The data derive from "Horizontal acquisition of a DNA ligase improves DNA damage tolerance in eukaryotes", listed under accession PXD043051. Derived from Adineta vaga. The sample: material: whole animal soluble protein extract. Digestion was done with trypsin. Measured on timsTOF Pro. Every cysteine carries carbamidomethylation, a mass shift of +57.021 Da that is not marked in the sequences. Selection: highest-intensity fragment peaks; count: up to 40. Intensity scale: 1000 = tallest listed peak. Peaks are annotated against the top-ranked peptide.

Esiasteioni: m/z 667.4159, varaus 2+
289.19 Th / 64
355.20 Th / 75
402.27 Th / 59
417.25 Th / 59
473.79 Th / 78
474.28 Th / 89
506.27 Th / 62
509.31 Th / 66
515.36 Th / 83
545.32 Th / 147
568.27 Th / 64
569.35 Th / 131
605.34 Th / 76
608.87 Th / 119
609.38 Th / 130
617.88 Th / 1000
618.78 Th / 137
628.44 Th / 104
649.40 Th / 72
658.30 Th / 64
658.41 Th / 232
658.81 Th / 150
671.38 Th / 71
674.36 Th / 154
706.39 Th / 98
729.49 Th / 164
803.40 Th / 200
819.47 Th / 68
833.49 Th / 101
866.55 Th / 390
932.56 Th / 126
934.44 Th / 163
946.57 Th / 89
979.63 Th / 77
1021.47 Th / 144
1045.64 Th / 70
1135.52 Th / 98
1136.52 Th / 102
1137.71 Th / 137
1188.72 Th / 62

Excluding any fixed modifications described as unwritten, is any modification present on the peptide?
No modifications to list.

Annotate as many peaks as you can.
ion	m/z
y3 +AAK	289.19
y4 +L	402.27
y5 +L	515.36
y6 +I	628.44
y7 +T	729.49
y8 +H	866.55
y9 +I	979.63
y11 +GT	1137.71
y11^2	569.35
y12^2 +P	617.88
b4	355.20
b6 +IH	605.34
b7 +T	706.39
b8 +I	819.47
b9 +L	932.56
b10 +L	1045.64
y12-H2O^2	608.87
y12-NH3^2	609.38
parent-H2O^2	658.41
PGTIH internal	506.27

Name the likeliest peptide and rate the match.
{"VPGTIHTILLAAK": "high"}

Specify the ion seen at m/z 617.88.
mz=617.88; ion=y12^2; description=the last 12 residues (PGTIHTILLAAK), charge 2+

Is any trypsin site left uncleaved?
None.

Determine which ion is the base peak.
That's y12^2 at m/z 617.88, in other words the last 12 residues (PGTIHTILLAAK), charge 2+.

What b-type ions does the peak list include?
b4, b6, b7, b8, b9 and b10.